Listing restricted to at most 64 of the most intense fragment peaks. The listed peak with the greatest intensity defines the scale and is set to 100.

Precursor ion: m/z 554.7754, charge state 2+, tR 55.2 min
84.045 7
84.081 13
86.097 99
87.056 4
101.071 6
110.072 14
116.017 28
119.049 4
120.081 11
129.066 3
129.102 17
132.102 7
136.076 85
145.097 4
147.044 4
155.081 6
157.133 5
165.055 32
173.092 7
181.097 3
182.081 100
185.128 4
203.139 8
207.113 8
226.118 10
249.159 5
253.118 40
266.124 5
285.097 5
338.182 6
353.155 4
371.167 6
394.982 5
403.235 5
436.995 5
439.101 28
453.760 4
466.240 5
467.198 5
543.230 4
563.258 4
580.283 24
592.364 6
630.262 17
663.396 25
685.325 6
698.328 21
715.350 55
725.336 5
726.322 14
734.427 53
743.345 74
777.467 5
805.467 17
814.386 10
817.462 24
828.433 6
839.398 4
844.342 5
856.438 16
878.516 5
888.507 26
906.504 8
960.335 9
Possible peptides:
- ISHQNYIAY 0.99
Molecular formula: C51H73N13O15
Monoisotopic mass: 1107.5349 Da
Bond coverage: 6 of 8
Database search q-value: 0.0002
Protein's organism: Homo sapiens
Order taken from the database: I1-H3
Fragment assignments: 84.045 Q-NH3 immonium, 86.097 L/I immonium, 87.056 N immonium, 101.071 Q immonium, 110.072 H immonium, 136.076 Y immonium, 157.133 int. IA-CO, 182.081 y1, 185.128 int. IA, 253.118 y2, 266.124 int. HQ, 338.182 b3, 353.155 int. SHQ, 466.240 b4, 467.198 int. SHQN, 543.230 int. HQNY, 563.258 b5-NH3, 580.283 b5, 715.350 a6, 725.336 b6-H2O, 726.322 b6-NH3, 743.345 b6, 828.433 a7, 839.398 b7-NH3, 856.438 b7

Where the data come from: Sample from Homo sapiens. The sample: extract: MHC class I immunoprecipitated peptides. No protease was added before measurement. These spectra were measured on orbitrap.